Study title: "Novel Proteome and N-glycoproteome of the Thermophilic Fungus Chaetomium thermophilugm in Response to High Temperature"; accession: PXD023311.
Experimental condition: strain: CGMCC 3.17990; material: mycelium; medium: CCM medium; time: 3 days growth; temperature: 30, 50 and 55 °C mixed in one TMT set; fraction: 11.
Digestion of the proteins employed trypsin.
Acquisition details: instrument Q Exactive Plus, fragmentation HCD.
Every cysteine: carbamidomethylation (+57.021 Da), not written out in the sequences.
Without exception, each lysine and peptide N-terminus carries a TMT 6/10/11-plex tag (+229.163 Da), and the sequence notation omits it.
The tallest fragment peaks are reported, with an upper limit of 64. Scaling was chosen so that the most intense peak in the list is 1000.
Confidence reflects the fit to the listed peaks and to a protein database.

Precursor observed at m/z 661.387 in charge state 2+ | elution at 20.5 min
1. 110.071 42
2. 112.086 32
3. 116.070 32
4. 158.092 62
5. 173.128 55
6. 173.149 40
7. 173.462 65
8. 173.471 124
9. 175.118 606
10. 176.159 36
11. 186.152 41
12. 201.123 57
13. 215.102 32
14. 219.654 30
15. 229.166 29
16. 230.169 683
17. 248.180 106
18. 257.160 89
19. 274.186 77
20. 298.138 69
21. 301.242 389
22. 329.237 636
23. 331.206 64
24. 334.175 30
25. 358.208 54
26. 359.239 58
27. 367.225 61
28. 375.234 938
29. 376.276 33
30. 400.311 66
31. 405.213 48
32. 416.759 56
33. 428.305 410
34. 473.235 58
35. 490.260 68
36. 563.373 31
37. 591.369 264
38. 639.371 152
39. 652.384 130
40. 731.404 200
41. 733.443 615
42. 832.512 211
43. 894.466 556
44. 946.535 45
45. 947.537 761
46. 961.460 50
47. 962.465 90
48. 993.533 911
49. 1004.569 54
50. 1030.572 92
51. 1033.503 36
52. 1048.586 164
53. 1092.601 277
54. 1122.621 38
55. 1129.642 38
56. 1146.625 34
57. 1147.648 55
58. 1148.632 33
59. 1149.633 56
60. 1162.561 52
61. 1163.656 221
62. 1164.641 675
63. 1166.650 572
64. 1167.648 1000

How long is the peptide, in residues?
10 residues long.

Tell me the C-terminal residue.
Arginine, symbol R.

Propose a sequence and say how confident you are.
VVYAAVDTVR (99%)

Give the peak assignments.
112.09 is imm(R-NH3), 158.09 is y1-NH3, 173.13 is int. TV-CO, 175.12 is y1, 201.12 is int. TV, 215.10 is int. VD, 230.17 is cleaved tag, 257.16 is y2-NH3, 274.19 is y2, 301.24 is a1, 329.24 is b1, 334.18 is int. VYA, 358.21 is y3-NH3, 375.23 is y3, 400.31 is a2, 405.21 is int. VYAA, 428.31 is b2, 473.24 is y4-NH3, 490.26 is y4, 563.37 is a3, 591.37 is b3, 652.38 is precursor-H2O++, 731.40 is y7, 733.44 is b5, 832.51 is b6, 894.47 is y8, 947.54 is b7, 993.53 is y9, 1030.57 is b8-H2O, 1048.59 is b8, 1129.64 is b9-H2O, 1147.65 is b9

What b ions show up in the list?
b1, b2, b3, b5, b6, b7, b8 and b9.

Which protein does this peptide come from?
Peroxiredoxin AHP1 (AHP1, G0S1P8, Chaetomium thermophilum), residues 142 to 151.

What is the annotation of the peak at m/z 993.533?
m/z 993.533, ion y9, the last 9 residues (VYAAVDTVR), charge 1+.